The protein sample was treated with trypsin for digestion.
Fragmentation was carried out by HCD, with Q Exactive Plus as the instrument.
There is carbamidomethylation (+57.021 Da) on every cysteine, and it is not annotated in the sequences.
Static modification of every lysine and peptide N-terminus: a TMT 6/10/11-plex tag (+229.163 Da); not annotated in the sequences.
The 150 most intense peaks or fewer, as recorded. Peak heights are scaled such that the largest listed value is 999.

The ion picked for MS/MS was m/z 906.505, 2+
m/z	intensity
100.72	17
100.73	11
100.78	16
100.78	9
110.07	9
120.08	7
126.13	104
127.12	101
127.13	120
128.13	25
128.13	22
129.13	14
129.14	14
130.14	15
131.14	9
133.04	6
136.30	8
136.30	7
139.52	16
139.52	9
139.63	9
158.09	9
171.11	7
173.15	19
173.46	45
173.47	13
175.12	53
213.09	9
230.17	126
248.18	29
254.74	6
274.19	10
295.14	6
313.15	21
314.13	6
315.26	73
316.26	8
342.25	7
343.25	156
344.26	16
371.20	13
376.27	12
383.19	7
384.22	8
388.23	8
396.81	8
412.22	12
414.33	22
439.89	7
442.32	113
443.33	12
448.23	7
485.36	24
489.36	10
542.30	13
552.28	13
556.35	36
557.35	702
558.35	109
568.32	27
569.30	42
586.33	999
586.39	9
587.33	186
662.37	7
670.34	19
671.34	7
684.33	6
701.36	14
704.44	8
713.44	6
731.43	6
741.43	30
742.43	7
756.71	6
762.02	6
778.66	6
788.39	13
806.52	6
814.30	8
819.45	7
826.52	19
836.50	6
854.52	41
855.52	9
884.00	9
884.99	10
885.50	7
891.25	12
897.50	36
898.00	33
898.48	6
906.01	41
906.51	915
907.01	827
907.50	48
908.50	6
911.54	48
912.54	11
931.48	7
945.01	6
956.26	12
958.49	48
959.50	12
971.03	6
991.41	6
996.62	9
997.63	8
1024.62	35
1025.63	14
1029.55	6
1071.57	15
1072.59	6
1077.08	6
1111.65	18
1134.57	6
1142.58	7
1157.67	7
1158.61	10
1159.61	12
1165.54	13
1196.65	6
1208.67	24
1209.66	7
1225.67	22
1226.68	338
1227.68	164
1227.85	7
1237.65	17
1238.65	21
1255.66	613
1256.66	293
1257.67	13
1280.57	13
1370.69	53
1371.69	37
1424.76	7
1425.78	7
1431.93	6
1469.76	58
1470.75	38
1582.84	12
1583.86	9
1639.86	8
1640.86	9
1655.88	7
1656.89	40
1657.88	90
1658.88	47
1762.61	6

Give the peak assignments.
175.12 (y1 +R), 274.19 (y2 +V), 388.23 (y3 +N), 586.33 (y5 +PT), 701.36 (y6 +D), 788.39 (y7 +S), 958.49 (y9 +GL), 1071.57 (y10 +L), 1158.61 (y11 +S), 1255.66 (y12 +P), 1370.69 (y13 +D), 1469.76 (y14 +V), 343.25 (b1 +L), 442.32 (b2 +V), 557.35 (b3 +D), 741.43 (b5 +PS), 854.52 (b6 +L), 911.54 (b7 +G), 1024.62 (b8 +L), 1111.65 (b9 +S), 1226.68 (b10 +D), 158.09 (y1-NH3), 371.20 (y3-NH3), 568.32 (y5-H2O), 569.30 (y5-NH3), 684.33 (y6-NH3), 1237.65 (y12-H2O), 1238.65 (y12-NH3), 836.50 (b6-H2O), 1208.67 (b10-H2O), 315.26 (a1), 414.33 (a2), 713.44 (a5), 826.52 (a6), 996.62 (a8), 897.50 (parent-H2O(2+)), 906.51 (parent(2+)), 171.11 (internal-LG), 213.09 (internal-DP), 295.14 (internal-PTN-H2O), 313.15 (internal-PTN), 314.13 (internal-DPT), 412.22 (internal-PTNV), 230.17 (whole tag), 126.13 (reporter ion), 127.12 (reporter ion), 127.13 (reporter ion), 128.13 (reporter ion), 128.13 (reporter ion), 129.13 (reporter ion), 129.14 (reporter ion), 130.14 (reporter ion), 131.14 (reporter ion), 316.26 (a1+i), 344.26 (b1+i), 443.33 (b2+i), 558.35 (b3+i), 587.33 (y5+i), 742.43 (b5+i), 855.52 (b6+i), 898.00 (parent-H2O(2+)+i), 907.01 (parent(2+)+i), 907.50 (parent(2+)+2i), 912.54 (b7+i), 959.50 (y9+i), 997.63 (a8+i), 1025.63 (b8+i), 1159.61 (y11+i), 1209.66 (b10-H2O+i), 1227.68 (b10+i), 1256.66 (y12+i), 1257.67 (y12+2i), 1371.69 (y13+i), 1470.75 (y14+i)

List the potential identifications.
LVDPSLGLSDPTNVR
Confidence in the match: very strong, 99%

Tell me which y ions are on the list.
y1, y2, y3, y5, y6, y7, y9, y10, y11, y12, y13 and y14.

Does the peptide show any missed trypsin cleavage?
No missed cleavages.

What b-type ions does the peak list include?
b1, b2, b3, b5, b6, b7, b8, b9 and b10.